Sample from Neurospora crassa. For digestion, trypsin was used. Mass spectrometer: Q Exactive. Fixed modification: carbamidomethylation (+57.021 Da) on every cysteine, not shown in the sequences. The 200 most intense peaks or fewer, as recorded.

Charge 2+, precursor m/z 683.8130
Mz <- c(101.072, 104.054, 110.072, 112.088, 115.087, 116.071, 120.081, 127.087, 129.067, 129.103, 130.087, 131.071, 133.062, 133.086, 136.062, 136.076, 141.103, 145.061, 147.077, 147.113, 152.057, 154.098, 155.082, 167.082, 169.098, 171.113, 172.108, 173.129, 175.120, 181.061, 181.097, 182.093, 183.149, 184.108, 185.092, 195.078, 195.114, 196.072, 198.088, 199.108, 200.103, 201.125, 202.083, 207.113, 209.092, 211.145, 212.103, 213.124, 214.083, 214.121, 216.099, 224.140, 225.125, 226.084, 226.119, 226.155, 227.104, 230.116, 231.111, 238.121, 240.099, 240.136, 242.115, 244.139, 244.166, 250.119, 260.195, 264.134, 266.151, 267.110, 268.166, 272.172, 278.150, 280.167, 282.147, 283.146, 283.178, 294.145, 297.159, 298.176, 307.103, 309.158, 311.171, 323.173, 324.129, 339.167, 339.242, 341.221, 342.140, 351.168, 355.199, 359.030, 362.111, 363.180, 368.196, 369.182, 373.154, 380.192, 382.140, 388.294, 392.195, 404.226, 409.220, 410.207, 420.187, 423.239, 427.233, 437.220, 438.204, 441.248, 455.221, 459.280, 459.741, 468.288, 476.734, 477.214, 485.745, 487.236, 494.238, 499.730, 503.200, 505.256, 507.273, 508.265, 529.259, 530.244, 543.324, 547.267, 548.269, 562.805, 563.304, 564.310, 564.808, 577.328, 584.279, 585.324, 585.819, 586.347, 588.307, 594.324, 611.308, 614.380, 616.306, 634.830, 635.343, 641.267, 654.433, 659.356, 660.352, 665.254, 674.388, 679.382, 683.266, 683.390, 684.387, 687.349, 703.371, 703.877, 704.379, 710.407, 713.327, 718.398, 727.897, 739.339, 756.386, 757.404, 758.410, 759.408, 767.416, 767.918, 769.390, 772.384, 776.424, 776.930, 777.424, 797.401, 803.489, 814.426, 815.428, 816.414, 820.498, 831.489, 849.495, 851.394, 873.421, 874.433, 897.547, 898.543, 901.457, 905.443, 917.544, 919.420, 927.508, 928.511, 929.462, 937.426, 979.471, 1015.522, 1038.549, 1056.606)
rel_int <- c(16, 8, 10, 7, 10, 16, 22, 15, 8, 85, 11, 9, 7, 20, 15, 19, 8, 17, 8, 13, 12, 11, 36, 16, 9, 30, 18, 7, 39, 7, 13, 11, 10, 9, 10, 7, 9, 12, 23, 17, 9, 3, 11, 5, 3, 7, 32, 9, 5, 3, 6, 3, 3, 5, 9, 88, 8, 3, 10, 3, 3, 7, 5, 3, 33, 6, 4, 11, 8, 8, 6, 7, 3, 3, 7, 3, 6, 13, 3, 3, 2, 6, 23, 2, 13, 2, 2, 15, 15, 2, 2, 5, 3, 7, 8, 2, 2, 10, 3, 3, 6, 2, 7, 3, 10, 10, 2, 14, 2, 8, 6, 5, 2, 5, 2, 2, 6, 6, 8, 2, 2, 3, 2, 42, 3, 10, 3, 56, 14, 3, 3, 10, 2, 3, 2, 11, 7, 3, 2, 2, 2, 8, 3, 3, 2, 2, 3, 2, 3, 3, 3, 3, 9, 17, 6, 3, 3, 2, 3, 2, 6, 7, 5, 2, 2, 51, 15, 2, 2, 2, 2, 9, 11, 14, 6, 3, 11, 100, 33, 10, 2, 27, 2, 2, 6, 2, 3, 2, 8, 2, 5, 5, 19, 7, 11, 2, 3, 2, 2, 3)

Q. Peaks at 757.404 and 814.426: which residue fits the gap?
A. A difference of 57.022 is observed; it matches glycine (G), residue mass 57.021.

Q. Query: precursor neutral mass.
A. Using (m/z − 1.00728) × 2, the mass is 1365.611 Da.

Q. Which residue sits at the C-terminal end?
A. It is arginine (R).

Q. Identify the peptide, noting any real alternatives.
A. GSS(+79.97)QLGPLPSGMR
Probability: 95%

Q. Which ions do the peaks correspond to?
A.
101.072: imm Q
104.054: imm M
112.088: imm R-NH3
145.061: b2
175.120: y1
214.083: b3-H3PO4
242.115: int(PSG)
268.166: int(LGP)
280.167: int(LPS-H2O)
298.176: int(LPS)
342.140: b4-H3PO4
355.199: int(LPSG)
363.180: y3
373.154: int(PSGM)
455.221: b5-H3PO4
529.259: y5-H2O
530.244: y5-NH3
547.267: y5
548.269: y5 isotope
634.830: p-H3PO4++
660.352: y6
757.404: y7
758.410: y7 isotope
759.408: y7 2nd isotope
797.401: y8-NH3
814.426: y8
815.428: y8 isotope
927.508: y9
928.511: y9 isotope
1038.549: y10-NH3

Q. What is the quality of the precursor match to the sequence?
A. Using the theoretical m/z of 683.8129, one obtains an error of +0.2 ppm.